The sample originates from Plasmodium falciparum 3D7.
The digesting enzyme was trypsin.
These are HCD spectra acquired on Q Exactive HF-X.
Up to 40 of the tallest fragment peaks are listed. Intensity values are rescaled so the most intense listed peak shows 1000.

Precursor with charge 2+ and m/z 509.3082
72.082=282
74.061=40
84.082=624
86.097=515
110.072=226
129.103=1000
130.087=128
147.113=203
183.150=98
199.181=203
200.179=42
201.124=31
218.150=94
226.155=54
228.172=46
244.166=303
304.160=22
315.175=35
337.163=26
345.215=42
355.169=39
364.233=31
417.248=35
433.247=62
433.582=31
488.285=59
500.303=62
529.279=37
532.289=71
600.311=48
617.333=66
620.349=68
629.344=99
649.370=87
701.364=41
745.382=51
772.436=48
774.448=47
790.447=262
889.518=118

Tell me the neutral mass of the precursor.
Taking the proton mass 1.00728 off the m/z and then multiplying by 2 gives 1016.602 Da.

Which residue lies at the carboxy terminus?
Lysine (K)

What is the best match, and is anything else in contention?
KVGLGFATPK [almost certain]

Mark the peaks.
y1-H2O at 129.103 | immonium K-NH3 at 84.082 | immonium L/I at 86.097 | y2 at 244.166 | immonium V at 72.082 | y8 at 790.447 | y1 at 147.113 | y1-NH3 at 130.087 | y9 at 889.518 | y6 at 620.349 | prec-H2O++ at 500.303 | y2-H2O at 226.155 | y8-H2O at 772.436 | b8 at 774.448 | b2 at 228.172 | y3 at 345.215 | a2 at 200.179 | immonium T at 74.061

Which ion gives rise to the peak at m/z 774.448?
The identity of the m/z 774.448 peak is b8: the first 8 residues (KVGLGFAT), charge 1+.

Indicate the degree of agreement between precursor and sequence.
0.0 ppm, based on a calculated m/z of 509.3082.